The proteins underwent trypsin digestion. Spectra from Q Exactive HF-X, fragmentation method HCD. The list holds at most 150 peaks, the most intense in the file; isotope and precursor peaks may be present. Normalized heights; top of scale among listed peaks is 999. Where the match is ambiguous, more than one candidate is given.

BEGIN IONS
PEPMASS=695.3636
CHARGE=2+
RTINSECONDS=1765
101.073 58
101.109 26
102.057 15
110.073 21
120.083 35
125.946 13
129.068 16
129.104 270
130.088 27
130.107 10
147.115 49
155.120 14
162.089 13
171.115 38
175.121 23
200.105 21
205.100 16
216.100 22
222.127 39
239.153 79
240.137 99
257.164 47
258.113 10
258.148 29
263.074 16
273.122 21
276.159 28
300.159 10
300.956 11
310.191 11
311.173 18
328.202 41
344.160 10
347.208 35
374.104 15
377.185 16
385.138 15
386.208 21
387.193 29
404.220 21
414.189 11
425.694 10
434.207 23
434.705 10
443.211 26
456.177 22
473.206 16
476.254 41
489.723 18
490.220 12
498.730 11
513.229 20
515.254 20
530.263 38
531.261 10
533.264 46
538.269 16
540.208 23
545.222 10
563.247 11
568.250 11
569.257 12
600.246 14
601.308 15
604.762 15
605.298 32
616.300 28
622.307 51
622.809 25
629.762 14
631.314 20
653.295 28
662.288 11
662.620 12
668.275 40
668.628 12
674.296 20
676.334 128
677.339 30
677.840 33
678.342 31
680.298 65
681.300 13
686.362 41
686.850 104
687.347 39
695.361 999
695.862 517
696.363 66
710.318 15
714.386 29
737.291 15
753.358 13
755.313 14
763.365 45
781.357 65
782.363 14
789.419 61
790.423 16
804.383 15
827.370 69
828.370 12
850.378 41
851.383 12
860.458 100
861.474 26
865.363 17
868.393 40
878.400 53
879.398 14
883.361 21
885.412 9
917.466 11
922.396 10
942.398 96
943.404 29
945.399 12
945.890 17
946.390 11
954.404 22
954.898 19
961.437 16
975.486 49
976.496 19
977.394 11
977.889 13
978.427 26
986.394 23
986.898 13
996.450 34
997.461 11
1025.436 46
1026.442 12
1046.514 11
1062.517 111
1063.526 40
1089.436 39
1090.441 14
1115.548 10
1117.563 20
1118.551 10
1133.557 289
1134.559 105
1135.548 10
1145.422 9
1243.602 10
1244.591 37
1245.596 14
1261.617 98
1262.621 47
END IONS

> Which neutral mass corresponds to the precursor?
Multiplying (m/z − 1.00728) by 2 gives a neutral mass of 1388.713 Da.

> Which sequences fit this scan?
KQASDAIAEEATR, secure, 99%

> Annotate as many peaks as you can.
695.361 precursor^2, 695.862 precursor^2 M+1, 1133.557 y11, 676.334 y6, 1062.517 y10, 1134.559 y11 M+1, 686.850 precursor-NH3^2, 860.458 y8, 240.137 b2-NH3, 1261.617 y12, 239.153 b2-H2O, 696.363 precursor^2 M+2, 789.419 y7, 101.073 imm. Q, 622.307 y12-H2O^2, 975.486 y9, 1262.621 y12 M+1, 257.164 b2, 328.202 b3, 686.362 precursor-H2O^2, 476.254 y4, 1063.526 y10 M+1, 687.347 precursor-NH3^2 M+1, 530.263 b5, 1244.591 y12-NH3, 347.208 y3, 605.298 y5, 677.339 y6 M+1, 714.386 b7, 387.193 internal SDAI, 101.109 a1, 622.809 y12-H2O^2 M+1, 175.121 y1, 200.105 internal QA, 386.208 y7-H2O^2, 631.314 y12^2, 976.496 y9 M+1, 311.173 b3-NH3, 790.423 y7 M+1, 102.057 imm. E, 1245.596 y12-NH3 M+1, 310.191 b3-H2O, 1243.602 y12-H2O, 1115.548 y11-H2O
Likely co-fragmented peptide: IGETHDGASQM[+15.9949]DFM[+15.9949]EQEK [z=3] - 147.115 y1, 171.115 b2, 276.159 y2, 300.159 b3, 404.220 y3, 533.264 y4, 538.269 b5, 653.295 b6, 680.298 y5, 710.318 b7, 781.357 b8, 827.370 y6, 868.393 b9, 942.398 y7, 996.450 b10, 1089.436 y8